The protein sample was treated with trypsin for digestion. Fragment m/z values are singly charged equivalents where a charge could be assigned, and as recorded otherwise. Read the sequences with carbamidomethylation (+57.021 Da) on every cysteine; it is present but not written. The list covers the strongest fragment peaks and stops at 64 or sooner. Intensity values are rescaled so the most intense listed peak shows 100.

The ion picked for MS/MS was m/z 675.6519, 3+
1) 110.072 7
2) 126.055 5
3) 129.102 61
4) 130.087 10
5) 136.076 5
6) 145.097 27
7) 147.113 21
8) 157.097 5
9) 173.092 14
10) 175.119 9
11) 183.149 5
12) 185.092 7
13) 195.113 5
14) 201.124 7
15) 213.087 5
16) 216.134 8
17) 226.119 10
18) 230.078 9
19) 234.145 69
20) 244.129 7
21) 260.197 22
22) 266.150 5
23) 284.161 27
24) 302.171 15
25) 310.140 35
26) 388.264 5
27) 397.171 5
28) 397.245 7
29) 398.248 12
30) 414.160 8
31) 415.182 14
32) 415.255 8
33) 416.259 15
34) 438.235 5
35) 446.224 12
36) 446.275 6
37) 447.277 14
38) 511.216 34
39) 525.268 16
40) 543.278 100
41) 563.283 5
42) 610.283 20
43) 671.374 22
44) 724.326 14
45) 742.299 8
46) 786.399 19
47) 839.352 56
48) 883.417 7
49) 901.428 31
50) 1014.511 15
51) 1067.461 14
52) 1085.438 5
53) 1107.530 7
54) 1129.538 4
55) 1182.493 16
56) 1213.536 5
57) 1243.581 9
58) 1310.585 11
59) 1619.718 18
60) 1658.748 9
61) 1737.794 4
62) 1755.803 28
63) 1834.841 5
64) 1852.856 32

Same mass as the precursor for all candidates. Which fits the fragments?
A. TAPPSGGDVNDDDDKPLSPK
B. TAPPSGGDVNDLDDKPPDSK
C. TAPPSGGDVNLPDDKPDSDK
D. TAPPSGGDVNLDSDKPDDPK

Answer: B, TAPPSGGDVNDLDDKPPDSK. The matched b and y ions number 8 for A, 14 for B, 7 for C and 8 for D.

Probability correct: 0.99
Identified fragments: 147.113 = y1 +K; 234.145 = y2 +S; 446.224 = y4 +PD; 543.278 = y5 +P; 671.374 = y6 +K; 786.399 = y7 +D; 901.428 = y8 +D; 1014.511 = y9 +L; 1129.538 = y10 +D; 1243.581 = y11 +N; 1658.748 = y16; 1755.803 = y17 +P; 1852.856 = y18 +P; 173.092 = b2 +TA; 129.102 = y1-H2O; 130.087 = y1-NH3; 216.134 = y2-H2O; 525.268 = y5-H2O; 883.417 = y8-H2O; 1737.794 = y17-H2O; 1834.841 = y18-H2O; 145.097 = a2; 157.097 = int(PS-CO); 185.092 = int(PS); 195.113 = int(PP); 213.087 = int(PD); 230.078 = int(ND); 244.129 = int(DK); 266.150 = int(APP); 310.140 = int(PPD); 397.171 = int(PPDS); 414.160 = int(PSGGD); 438.235 = int(DKPP); 511.216 = int(PPSGGD)